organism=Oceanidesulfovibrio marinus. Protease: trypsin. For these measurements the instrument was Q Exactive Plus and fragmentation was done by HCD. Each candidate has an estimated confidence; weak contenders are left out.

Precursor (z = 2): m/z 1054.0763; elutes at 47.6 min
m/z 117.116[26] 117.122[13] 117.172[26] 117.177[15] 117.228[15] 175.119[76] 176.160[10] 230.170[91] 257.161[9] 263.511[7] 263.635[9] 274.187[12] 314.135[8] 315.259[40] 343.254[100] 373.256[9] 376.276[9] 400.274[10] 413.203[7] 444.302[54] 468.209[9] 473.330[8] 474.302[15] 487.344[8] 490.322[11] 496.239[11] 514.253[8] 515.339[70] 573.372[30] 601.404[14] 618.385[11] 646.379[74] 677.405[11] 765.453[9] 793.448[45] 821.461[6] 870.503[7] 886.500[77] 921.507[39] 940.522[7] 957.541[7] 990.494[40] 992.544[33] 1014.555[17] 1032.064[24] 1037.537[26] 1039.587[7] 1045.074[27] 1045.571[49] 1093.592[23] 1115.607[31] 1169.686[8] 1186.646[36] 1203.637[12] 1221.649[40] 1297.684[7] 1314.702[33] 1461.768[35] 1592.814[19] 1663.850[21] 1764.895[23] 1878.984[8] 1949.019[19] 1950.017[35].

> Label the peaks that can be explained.
y1+ (175.119); y2+ (274.187); y3+ (373.256); y4+ (474.302); y5+ (573.372); y8+ (886.500); y9+ (1014.555); y10+ (1115.607); y11+ (1186.646); y12+ (1314.702); y13+ (1461.768); y14+ (1592.814); y15+ (1663.850); y16+ (1764.895); b1+ (343.254); b2+ (444.302); b3+ (515.339); b4+ (646.379); b5+ (793.448); b6+ (921.507); b7+ (992.544); b8+ (1093.592); b9+ (1221.649); y2-NH3+ (257.161); y12-NH3+ (1297.684); b9-H2O+ (1203.637); a1+ (315.259); a3+ (487.344); a4+ (618.385); a5+ (765.453); parent-H2O++ (1045.074); parent-NH3++ (1045.571); internal-PSE (314.135); internal-PSEV (413.203); internal-PSEVT (514.253); whole tag (230.170)

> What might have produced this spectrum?
[+229.1629]-LTAMFQATQPSEVTVVR
Estimated probability: 0.99
Competing matches: nothing close

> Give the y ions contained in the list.
y1, y2, y3, y4, y5, y8, y9, y10, y11, y12, y13, y14, y15 and y16.

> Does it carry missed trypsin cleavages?
None were missed.

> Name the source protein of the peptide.
4Fe-4S ferredoxin (E8L03_12235, A0ABX6NM54), residues 197 to 213 (not unique: other genes encoding it, 1).

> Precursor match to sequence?
The calculated m/z is 1054.0746, so the error is +1.6 ppm.